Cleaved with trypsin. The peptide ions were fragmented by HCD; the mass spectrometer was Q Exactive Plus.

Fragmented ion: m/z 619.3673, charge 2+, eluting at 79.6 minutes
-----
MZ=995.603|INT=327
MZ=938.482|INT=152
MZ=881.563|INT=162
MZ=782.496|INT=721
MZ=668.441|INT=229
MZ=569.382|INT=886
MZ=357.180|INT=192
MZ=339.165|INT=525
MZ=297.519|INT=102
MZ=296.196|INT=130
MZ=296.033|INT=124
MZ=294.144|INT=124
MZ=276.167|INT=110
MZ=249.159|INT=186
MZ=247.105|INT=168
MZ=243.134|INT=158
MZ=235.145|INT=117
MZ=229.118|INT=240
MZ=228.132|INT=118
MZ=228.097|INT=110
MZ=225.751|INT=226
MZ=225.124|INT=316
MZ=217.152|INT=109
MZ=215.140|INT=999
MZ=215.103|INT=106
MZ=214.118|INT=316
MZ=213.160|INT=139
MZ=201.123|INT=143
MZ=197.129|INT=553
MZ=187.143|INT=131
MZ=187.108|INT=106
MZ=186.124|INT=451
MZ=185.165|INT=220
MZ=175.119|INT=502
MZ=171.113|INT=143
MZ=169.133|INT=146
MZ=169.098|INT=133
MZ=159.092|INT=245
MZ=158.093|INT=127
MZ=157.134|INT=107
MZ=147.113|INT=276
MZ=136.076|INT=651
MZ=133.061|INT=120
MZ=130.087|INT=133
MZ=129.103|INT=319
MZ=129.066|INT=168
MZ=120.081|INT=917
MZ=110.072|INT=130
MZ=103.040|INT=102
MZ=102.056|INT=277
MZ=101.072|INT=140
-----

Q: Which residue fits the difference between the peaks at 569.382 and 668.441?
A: Subtraction gives 99.059, which matches the residue mass of valine (V) (99.068).

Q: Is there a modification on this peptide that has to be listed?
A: No, none to report.

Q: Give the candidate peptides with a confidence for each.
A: EINVNVPVVVR
Confidence: near certain

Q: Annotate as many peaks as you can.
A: y1 175.119; y5 569.382; y6 668.441; y7 782.496; y8 881.563; y9 995.603; b2 243.134; b3 357.180; y1-NH3 158.093; b2-H2O 225.124; b3-H2O 339.165; a1 102.056; a2 215.140; internal VP-CO 169.133; internal NV-CO 186.124; internal VP 197.129; internal NV 214.118; internal IN 228.132; internal VPV 296.196

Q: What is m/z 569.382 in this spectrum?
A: m/z 569.382 = y5; the last 5 residues (PVVVR), charge 1+.

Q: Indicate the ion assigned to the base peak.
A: m/z 215.140 is labelled a2, which refers to the first 2 residues (EI), charge 1+, minus CO.

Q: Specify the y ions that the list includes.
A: y1, y5, y6, y7, y8 and y9.